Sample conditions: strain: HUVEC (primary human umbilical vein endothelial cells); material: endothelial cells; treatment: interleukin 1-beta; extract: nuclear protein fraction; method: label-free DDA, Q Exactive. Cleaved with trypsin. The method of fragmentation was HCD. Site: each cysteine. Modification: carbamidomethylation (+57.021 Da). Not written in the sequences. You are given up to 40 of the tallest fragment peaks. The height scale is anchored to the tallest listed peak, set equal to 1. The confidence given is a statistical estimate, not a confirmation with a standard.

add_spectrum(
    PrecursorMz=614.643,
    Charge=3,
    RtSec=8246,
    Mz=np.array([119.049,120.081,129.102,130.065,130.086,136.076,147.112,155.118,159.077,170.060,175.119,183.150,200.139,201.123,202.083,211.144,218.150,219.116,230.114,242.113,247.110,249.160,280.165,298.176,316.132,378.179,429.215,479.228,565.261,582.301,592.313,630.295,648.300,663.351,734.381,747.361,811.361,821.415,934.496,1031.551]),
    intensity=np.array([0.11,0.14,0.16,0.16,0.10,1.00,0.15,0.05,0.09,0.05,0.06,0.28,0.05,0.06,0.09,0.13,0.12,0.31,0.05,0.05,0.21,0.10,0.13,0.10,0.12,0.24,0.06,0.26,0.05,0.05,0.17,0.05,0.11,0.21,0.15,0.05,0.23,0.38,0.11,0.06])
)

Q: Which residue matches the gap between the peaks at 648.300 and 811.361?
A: It works out to 163.061, which fits tyrosine (Y) (residue mass 163.063).

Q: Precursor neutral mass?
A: 1840.907 Da; that is (m/z − 1.00728) times 3.

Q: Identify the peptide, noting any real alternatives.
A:
* M[+15.9949]VSISNYPLSAALTCAK (confidence 99%)

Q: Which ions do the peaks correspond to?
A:
- 129.102: y1-H2O
- 130.086: y1-NH3
- 136.076: Y immonium
- 147.112: y1
- 159.077: SA internal
- 183.150: PL-CO internal
- 200.139: y2-H2O
- 201.123: y2-NH3
- 202.083: SN internal
- 211.144: PL internal
- 218.150: y2
- 219.116: a2
- 230.114: SAA internal
- 247.110: b2
- 280.165: PLS-H2O internal
- 298.176: PLS internal
- 316.132: b3-H2O
- 378.179: y3
- 429.215: b4-H2O
- 479.228: y4
- 592.313: y5
- 630.295: b6-H2O
- 648.300: b6
- 663.351: y6
- 734.381: y7
- 747.361: b7-CH4SO
- 811.361: b7
- 821.415: y8
- 934.496: y9
- 1031.551: y10